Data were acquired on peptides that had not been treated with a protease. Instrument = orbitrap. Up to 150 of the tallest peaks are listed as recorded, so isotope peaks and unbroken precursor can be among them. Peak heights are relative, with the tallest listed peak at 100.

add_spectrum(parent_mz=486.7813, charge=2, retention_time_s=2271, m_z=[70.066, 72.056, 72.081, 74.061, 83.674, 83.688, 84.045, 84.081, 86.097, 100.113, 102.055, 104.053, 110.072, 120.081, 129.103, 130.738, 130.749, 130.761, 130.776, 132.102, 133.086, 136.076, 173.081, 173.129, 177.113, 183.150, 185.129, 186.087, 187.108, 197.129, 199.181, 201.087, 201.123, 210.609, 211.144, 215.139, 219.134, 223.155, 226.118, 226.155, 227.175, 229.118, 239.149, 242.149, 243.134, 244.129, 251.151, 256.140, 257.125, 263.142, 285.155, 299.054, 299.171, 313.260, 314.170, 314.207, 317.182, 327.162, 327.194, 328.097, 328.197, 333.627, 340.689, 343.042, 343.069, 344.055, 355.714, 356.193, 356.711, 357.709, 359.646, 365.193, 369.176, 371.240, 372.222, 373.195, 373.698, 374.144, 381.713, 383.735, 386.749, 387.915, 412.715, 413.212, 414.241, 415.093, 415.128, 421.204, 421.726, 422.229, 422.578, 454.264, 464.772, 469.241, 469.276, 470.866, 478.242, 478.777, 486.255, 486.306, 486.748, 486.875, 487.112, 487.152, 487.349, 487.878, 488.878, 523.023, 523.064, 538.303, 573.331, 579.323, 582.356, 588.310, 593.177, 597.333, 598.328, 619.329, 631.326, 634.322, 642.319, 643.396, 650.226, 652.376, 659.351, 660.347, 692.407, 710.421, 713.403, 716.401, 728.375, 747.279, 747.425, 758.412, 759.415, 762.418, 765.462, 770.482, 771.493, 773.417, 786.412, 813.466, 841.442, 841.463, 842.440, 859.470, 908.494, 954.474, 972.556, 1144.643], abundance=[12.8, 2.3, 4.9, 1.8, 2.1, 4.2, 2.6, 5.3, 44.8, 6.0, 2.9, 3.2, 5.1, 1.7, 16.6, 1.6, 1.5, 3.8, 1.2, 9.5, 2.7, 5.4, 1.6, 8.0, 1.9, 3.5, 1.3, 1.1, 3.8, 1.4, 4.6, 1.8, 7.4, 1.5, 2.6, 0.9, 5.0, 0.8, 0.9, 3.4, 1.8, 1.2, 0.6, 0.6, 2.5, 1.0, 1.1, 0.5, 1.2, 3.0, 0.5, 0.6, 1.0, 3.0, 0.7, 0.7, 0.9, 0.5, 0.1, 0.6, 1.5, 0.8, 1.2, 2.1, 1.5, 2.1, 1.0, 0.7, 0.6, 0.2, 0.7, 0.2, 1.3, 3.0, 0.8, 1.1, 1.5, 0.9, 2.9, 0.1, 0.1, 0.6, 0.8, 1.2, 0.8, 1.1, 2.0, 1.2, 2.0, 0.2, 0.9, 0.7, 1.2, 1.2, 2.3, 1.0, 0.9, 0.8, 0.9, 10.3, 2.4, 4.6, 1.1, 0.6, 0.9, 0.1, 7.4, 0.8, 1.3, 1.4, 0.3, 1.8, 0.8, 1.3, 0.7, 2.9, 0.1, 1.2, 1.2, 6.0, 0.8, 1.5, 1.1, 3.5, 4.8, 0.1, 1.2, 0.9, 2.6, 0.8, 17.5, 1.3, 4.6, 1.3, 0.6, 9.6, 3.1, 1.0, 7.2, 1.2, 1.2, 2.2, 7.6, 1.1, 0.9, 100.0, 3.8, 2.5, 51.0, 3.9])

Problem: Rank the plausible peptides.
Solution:
1. IPKDKQML (0.95)

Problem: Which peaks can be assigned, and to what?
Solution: 70.066 imm P; 84.045 imm Q-17; 84.081 imm K-17; 86.097 imm L/I; 104.053 imm M; 132.102 y1; 183.150 a2; 211.144 b2; 226.155 internal PK; 244.129 internal KD; 263.142 y2; 355.714 b6^2; 372.222 internal KDK; 381.713 y6^2; 421.726 y7-17^2; 422.229 y7-17^2+i; 454.264 b4; 469.276 internal PKDK; 582.356 b5; 597.333 internal PKDKQ; 634.322 y5; 692.407 b6-18; 710.421 b6; 728.375 internal PKDKQM; 762.418 y6; 813.466 a7; 841.463 b7; 859.470 y7; 972.556 parent